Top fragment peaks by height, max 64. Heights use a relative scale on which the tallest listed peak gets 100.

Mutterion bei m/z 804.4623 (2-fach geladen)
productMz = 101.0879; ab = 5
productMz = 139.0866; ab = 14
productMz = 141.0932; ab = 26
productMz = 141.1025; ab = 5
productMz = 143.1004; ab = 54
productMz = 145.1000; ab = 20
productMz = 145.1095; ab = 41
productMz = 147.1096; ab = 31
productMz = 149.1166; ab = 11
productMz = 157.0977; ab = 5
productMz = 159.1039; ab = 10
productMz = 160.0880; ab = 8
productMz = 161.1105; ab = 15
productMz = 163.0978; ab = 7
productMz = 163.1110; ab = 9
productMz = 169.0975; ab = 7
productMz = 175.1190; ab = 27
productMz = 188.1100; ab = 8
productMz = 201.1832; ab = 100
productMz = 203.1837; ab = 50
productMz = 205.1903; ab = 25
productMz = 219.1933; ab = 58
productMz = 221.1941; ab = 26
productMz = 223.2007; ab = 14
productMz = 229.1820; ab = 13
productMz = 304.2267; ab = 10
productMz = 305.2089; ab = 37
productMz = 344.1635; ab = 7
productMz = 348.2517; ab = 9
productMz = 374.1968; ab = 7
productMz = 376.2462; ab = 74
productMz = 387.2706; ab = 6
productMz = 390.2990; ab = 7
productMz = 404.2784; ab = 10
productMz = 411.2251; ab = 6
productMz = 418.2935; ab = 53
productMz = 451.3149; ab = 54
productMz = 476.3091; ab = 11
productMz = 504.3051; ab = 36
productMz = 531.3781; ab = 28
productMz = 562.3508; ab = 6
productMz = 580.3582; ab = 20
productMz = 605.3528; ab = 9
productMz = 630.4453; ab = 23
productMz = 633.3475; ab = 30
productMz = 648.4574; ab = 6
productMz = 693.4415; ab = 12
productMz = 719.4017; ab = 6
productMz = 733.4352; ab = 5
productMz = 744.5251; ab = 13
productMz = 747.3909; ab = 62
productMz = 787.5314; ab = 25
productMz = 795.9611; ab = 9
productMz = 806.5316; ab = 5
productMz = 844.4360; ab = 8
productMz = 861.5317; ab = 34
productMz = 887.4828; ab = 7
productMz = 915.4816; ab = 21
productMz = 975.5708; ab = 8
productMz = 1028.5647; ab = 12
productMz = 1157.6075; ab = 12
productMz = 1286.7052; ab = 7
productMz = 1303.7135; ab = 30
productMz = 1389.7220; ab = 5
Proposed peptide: [iTRAQ8plex]-AQENPALEK[iTRAQ8plex] (99%)
Modified residues: an iTRAQ 8-plex tag on the N-terminus and an iTRAQ 8-plex tag on K9
Theoretical neutral mass: 1606.9140 Da
Mass error: -2.5 ppm
Bonds covered: 8 of 8
Organism: Microcystis aeruginosa
Neutral mass: 1606.910 Da
Order not shown by the fragments: none
Peak labels: 451.3149 [y(1)], 580.3582 [y(2)], 693.4415 [y(3)], 861.5317 [y(5)], 975.5708 [y(6)], 376.2462 [b(1)], 504.3051 [b(2)], 633.3475 [b(3)], 747.3909 [b(4)], 844.4360 [b(5)], 915.4816 [b(6)], 1028.5647 [b(7)], 1157.6075 [b(8)], 562.3508 [y(2)-H2O], 348.2517 [a(1)], 476.3091 [a(2)], 605.3528 [a(3)], 887.4828 [a(6)], 411.2251 [internal PALE], 305.2089 [whole tag]

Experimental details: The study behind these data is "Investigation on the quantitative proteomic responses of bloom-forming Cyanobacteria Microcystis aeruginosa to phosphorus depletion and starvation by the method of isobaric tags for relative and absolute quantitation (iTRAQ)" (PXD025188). Species sampled: Microcystis aeruginosa. Recorded for this sample: strain: FACHB-905; material: cells; medium: BG-11 with varied phosphorus; time: 7 days; mixed conditions: phosphorus 5.4 mg/L (2 replicates), 0.054 mg/L (3 replicates), 0 mg/L (3 replicates); fraction: SCX fraction 7. Digest: trypsin. Acquisition details: instrument Q Exactive HF, fragmentation HCD.